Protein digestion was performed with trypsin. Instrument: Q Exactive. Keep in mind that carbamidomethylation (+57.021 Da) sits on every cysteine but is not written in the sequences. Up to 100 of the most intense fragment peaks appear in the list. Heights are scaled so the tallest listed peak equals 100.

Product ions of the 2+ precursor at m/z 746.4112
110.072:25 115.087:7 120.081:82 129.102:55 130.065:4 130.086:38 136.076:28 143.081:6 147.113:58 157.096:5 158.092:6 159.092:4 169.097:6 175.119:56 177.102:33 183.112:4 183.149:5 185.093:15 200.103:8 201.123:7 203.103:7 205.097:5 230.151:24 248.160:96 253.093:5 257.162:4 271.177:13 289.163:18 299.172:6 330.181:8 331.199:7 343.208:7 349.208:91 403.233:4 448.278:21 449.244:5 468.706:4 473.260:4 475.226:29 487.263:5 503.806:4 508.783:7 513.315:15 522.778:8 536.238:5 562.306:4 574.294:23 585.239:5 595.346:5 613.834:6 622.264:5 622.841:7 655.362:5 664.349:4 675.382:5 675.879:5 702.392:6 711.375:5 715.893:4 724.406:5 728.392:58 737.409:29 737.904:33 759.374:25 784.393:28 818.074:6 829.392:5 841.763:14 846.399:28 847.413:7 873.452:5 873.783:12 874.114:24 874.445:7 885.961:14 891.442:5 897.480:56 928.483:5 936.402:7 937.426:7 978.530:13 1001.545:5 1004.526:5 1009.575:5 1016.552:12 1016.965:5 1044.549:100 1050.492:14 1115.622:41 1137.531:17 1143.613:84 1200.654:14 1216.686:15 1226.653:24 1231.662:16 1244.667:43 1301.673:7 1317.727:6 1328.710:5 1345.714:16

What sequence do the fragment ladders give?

The precursor m/z of 746.4112 at charge 2+ translates to a neutral mass of 1490.808 Da.

Series: y; read from: C-terminus; start: water plus a proton (19.018):
y1 147.113: +128.095 = K
y2 248.160: +101.047 = T
y3 349.208: +101.048 = T
y4 448.278: +99.070 = V
y5 595.346: +147.068 = F
Whole peptide (MH+) minus the last y ion: 896.47 = a gap (residues unknown)

The b-ion series, read from the N-terminus, with a start of 1.007 (one proton):
b2 143.081: +142.074 = maybe A + A
b3 200.103: +57.022 = G
b4 299.172: +99.069 = V
b ion 784.393: +485.221 = a gap (residues unknown)
b ion 897.480: +113.087 = L/I
b ion 1044.549: +147.069 = F
b ion 1143.613: +99.064 = V
b ion 1244.667: +101.054 = T
b ion 1345.714: +101.047 = T
MH+ - H2O - last b ion: 128.09 = K

Reading, N- to C-terminus: <142.074>GV<485.221>LFVTTK (unresolved stretches are given as masses). Any L could be I.

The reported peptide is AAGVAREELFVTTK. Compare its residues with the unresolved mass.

AA accounts for the 142.074 gap (calc. 142.074).
AREE accounts for the 485.221 gap (calc. 485.223).
Its calculated mass is 1490.809 Da, and the precursor gives 1490.808.

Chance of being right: 99%
Assigned peaks: 147.113 = y1, 248.160 = y2, 349.208 = y3, 448.278 = y4, 595.346 = y5, 675.382 = y12++, 143.081 = b2, 200.103 = b3, 299.172 = b4, 784.393 = b8, 897.480 = b9, 449.244 = b9++, 1044.549 = b10, 522.778 = b10++, 1143.613 = b11, 1244.667 = b12, 622.841 = b12++, 1345.714 = b13, 129.102 = y1-H2O, 130.086 = y1-NH3, 230.151 = y2-H2O, 331.199 = y3-H2O, 1226.653 = b12-H2O, 613.834 = b12-H2O++, 664.349 = b13-H2O++, 115.087 = a2, 271.177 = a4, 1016.552 = a10, 1115.622 = a11, 737.409 = p-H2O++, 737.904 = p-NH3++, 157.096 = int(GV), 183.112 = int(VT-H2O), 185.093 = int(TT-H2O), 201.123 = int(VT), 203.103 = int(TT), 120.081 = immonium F, 675.879 = y12++ isotope